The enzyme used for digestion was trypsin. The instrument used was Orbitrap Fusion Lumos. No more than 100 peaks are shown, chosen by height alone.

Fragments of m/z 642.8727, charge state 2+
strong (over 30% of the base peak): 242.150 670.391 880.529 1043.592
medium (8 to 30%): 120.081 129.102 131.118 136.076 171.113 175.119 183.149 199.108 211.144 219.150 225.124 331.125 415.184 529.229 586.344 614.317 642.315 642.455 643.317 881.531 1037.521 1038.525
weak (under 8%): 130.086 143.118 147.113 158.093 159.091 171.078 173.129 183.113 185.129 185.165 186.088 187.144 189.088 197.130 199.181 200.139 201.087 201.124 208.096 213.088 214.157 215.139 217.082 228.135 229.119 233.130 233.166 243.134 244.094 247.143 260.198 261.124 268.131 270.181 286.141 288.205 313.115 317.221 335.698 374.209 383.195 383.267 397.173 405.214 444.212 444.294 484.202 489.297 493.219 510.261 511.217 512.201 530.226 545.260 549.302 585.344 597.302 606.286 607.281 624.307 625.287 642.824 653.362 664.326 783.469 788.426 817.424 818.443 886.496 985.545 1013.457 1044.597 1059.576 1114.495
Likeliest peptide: LQYPIPEGVLR, 0.99
Molecular formula: C60H97N15O16; Calculated mass: 1283.7238 Da; Error: +5.5 ppm; Bonds covered: 7 of 10; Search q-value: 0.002; Neutral mass: 1283.731 Da
Explained peaks: 880.53 = y8; 242.15 = b2; 1043.59 = y9; 670.39 = y6; 136.08 = Imm-Y; 183.15 = int PI-CO; 225.12 = b2-NH3; 881.53 = y8 M+1; 211.14 = int PI; 175.12 = y1; 286.14 = int EGV; 405.21 = b3; 268.13 = int EGV-H2O; 261.12 = int YP; 783.47 = y7; 1044.60 = y9 M+1; 444.29 = y4; 335.70 = y6++; 270.18 = int GVL; 233.13 = int YP-CO; 214.16 = a2; 383.20 = int PEGV; 288.21 = y2; 158.09 = y1-NH3; 374.21 = int YPI; 653.36 = y6-NH3